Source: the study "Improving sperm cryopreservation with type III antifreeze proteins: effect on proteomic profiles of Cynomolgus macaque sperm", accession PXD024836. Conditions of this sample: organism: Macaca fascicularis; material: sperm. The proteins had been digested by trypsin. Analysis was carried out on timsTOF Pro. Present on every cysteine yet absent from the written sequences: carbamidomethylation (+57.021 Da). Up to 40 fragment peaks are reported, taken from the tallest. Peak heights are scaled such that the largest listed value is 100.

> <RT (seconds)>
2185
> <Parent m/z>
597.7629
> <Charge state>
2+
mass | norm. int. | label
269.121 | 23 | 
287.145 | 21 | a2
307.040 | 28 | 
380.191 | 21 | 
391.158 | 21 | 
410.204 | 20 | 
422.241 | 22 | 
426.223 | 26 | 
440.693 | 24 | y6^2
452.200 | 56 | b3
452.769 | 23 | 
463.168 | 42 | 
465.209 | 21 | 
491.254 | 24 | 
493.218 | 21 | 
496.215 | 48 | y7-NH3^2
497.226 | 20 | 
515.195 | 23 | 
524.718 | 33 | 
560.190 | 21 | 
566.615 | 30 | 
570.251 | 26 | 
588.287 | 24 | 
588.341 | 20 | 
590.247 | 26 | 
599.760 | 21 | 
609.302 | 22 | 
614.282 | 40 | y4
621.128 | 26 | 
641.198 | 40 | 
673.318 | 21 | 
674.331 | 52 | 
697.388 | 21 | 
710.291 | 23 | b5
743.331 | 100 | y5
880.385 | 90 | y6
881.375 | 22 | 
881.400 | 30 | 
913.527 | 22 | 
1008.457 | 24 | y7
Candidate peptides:
1) WQHEEFYR [confident]
Modified residues: none; Chemical formula: C56H71N15O15; Calculated mass: 1193.5254 Da; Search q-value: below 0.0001; Precursor neutral mass: 1193.511 Da; Specificity: one end was not made by the enzyme; Order not shown by the fragments: F6-R8